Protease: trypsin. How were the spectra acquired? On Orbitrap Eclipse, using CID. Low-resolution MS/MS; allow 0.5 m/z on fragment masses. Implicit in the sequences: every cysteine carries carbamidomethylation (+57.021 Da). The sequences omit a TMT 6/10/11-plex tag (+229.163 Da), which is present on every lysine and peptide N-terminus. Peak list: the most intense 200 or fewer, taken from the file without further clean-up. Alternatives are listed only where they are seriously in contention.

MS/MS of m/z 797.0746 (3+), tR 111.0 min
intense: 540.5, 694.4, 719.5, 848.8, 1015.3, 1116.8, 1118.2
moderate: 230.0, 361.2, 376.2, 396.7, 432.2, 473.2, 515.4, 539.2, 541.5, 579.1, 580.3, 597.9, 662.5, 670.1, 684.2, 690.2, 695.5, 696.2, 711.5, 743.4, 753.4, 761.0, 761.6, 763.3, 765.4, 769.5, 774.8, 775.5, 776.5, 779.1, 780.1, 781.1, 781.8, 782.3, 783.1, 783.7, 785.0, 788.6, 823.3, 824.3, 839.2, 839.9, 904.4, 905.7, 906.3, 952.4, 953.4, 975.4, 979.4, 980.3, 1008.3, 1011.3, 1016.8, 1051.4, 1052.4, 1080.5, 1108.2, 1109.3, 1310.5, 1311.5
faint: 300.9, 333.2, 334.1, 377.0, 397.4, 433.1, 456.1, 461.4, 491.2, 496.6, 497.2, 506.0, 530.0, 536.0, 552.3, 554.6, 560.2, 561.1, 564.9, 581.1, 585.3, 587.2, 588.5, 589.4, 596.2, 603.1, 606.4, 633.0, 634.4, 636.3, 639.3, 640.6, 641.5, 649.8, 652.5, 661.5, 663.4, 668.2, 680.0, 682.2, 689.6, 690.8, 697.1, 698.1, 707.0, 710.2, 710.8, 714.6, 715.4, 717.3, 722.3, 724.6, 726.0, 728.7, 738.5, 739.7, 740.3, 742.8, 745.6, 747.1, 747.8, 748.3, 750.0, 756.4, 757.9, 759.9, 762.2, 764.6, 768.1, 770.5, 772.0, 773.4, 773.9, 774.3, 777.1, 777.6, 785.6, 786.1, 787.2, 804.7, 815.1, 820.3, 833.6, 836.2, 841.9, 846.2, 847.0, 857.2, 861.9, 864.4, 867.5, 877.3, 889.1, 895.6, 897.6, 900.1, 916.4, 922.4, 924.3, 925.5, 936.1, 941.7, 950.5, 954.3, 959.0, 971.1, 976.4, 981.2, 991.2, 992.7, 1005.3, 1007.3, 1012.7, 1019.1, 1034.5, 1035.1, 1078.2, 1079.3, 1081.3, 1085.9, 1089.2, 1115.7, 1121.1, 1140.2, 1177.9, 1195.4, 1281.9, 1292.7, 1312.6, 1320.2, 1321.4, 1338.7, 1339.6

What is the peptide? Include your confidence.
MAFDEEVGSDSAELFRK 0.99

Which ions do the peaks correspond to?
b1 at 361.2 | y1 at 376.2 | y1 iso1 at 377.0 | b2 at 432.2 | b2 iso1 at 433.1 | y7(2+) at 540.5 | y3-17 at 662.5 | y3-17 iso1 at 663.4 | y10(2+) at 670.1 | b4 at 694.4 | b4 iso1 at 695.5 | y11(2+) at 719.5 | y4-17 or y12-17(2+) at 775.5 | y12(2+) at 783.7 | b5 at 823.3 | y13-17(2+) or y13-18(2+) at 839.9 | y13(2+) at 848.8 | y14(2+) at 906.3 | b6 at 952.4 | b6 iso1 at 953.4 | y15(2+) at 979.4 | y16(2+) at 1015.3 | b7 at 1051.4 | b10 at 1310.5 | b10 iso1 at 1311.5 | y10 at 1338.7

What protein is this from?
Myotubularin-related protein 5 (Sbf1, Q6ZPE2), residues 993 to 1009.